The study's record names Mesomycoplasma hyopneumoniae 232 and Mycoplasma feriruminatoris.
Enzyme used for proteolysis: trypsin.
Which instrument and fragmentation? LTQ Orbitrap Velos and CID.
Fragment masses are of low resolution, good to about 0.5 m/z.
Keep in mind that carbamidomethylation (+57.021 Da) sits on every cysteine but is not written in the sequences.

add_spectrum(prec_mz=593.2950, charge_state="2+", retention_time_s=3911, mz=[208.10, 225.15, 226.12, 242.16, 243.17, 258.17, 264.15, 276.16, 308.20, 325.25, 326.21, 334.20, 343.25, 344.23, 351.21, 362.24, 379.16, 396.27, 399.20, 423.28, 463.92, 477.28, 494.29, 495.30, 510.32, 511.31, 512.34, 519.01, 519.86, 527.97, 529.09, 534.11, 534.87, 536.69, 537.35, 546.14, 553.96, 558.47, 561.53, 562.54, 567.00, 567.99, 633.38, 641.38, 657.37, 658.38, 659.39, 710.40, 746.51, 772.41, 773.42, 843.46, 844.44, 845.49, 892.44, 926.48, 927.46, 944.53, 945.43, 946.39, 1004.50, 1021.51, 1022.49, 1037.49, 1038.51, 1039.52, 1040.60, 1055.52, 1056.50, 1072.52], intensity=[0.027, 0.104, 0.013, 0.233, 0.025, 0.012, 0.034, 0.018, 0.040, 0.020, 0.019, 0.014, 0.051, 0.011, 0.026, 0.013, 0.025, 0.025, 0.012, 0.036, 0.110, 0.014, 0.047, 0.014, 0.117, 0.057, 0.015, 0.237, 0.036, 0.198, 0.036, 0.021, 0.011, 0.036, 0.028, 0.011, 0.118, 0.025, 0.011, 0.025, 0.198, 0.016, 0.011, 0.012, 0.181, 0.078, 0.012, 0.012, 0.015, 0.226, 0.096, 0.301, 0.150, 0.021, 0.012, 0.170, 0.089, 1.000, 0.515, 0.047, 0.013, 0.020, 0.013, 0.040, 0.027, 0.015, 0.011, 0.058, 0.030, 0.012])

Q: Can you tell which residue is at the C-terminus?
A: Lysine [K].

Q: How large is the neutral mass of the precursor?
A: Computed: 1184.575 Da. Method: (m/z − 1.00728) × 2.

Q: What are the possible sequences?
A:
#1 LQTADFSFEK (confidence 0.99)

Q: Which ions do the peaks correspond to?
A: 225.15 (b2-NH3) | 242.16 (b2) | 325.25 (b3-H2O) | 343.25 (b3) | 396.27 (b4-H2O) | 423.28 (y3) | 463.92 (y8-H2O++) | 510.32 (y4) | 527.97 (y9-H2O++) | 657.37 (y5) | 772.41 (y6) | 773.42 (y6 isotope) | 843.46 (y7) | 844.44 (y7 isotope) | 926.48 (y8-H2O) | 944.53 (y8) | 945.43 (y8 isotope) | 1021.51 (b9-H2O) | 1055.52 (y9-NH3) | 1056.50 (y9-NH3 isotope)

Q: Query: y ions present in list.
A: y3, y4, y5, y6, y7 and y8.

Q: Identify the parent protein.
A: Uncharacterized protein (mhp493, Q600G2, Mesomycoplasma hyopneumoniae), residues 231 to 240.

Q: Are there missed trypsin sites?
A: None were missed.